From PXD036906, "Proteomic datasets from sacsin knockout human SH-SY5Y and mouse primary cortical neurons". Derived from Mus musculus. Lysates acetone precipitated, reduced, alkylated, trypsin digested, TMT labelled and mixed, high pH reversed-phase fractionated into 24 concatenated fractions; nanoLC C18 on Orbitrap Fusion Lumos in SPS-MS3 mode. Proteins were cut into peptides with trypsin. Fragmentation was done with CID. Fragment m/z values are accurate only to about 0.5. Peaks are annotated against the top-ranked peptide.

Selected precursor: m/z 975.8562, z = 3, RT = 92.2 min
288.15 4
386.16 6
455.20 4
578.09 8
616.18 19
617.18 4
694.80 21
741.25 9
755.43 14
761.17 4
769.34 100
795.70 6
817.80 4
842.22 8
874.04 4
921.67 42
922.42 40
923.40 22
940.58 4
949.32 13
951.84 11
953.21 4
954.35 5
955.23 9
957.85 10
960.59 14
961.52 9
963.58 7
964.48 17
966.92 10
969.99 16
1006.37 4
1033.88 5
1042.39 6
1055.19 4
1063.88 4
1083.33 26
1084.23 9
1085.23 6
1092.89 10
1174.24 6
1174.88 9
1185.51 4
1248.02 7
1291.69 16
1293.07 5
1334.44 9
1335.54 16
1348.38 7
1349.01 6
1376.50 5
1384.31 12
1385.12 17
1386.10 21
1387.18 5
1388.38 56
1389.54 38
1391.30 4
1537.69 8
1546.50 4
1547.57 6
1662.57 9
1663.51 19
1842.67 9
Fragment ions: y8 = 1006.37 | y12 = 1388.38 | y12^2 = 694.80 | y14 = 1842.67 | y14^2 = 921.67 | y17^2 = 1092.89 | y18^2 = 1174.88 | y19^2 = 1248.02 | y20^2 = 1291.69 | b3 = 578.09 | b4 = 741.25 | b5 = 842.22 | b7 = 1083.33 | b9 = 1537.69 | b9^2 = 769.34 | b10^2 = 817.80 | b13^2 = 960.59 | b17^2 = 1185.51 | b20^2 = 1376.50 | b6-NH3 = 953.21 | b13-NH3^2 or b13-H2O^2 = 951.84 | b7+i = 1084.23 | y12+i = 1389.54
Peptide call: (tmt)-NSFYTQLPK(tmt)PPSTYSLSSFFR - 0.99
Molecular formula: C132[13C]8H207N29[15N]2O37; Calculated monoisotopic mass: 2924.5478 Da; Mass error: -0.4 ppm; Explained intensity: 51%; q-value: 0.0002; Protein match: Spermatogenesis-defective protein 39 homolog (Vipas39, Q8BGQ1); Taxon: Mus musculus; Neutral mass: 2924.547 Da; Order not shown by the fragments: Q6-L7, P8-K9, P11-T13, Y14-S17, S18-F20